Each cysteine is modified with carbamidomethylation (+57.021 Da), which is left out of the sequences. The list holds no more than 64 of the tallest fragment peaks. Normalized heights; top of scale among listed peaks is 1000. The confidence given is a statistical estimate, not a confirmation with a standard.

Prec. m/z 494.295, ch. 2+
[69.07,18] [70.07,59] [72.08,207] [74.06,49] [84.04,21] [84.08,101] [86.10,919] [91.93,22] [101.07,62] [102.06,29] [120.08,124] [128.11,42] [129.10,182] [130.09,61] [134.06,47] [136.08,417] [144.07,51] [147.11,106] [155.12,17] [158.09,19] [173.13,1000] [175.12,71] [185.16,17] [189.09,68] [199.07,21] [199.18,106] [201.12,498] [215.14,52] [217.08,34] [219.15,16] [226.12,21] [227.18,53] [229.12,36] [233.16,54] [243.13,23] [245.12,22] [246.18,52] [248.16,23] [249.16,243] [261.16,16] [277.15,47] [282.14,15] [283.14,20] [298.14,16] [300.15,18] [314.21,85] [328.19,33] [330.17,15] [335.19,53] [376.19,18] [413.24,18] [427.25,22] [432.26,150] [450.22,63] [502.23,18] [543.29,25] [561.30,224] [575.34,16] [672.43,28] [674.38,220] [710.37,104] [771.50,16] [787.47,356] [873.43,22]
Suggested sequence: TVLLEGLSR 0.99
Modifications: none
Calculated mass: 986.5760 Da
Cleavages seen: 5 of 8
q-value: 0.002
Source protein: cysteine-S-conjugate beta-lyase (Cthe_2800, A3DJ70)
Order taken from the database: T1-V2, G6-S8
Fragment matches: 173.13 = a2; 86.10 = imm. L/I; 201.12 = b2; 787.47 = y7; 561.30 = y5; 674.38 = y6; 72.08 = imm. V; 432.26 = y4; 199.18 = int. LL-CO; 314.21 = b3; 175.12 = y1; 227.18 = int. LL; 215.14 = int. LE-CO; 74.06 = a1; 102.06 = imm. E; 543.29 = y5-H2O; 243.13 = int. LE; 245.12 = y2-NH3; 84.04 = imm. E-H2O; 158.09 = y1-NH3; 413.24 = int. LLEG; 300.15 = int. LEG; 282.14 = int. LEG-H2O

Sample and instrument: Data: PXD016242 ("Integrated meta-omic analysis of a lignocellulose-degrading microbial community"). Experimental condition: organism: SEM1b microbial consortium (Ruminiclostridium thermocellum, Coprothermobacter proteolyticus, Methanothermobacter thermautotrophicus and others); material: cells from culture; medium: spruce cellulose medium; time: 13 h. Proteins were digested with trypsin. MS2 spectra: HCD, acquired on Q Exactive.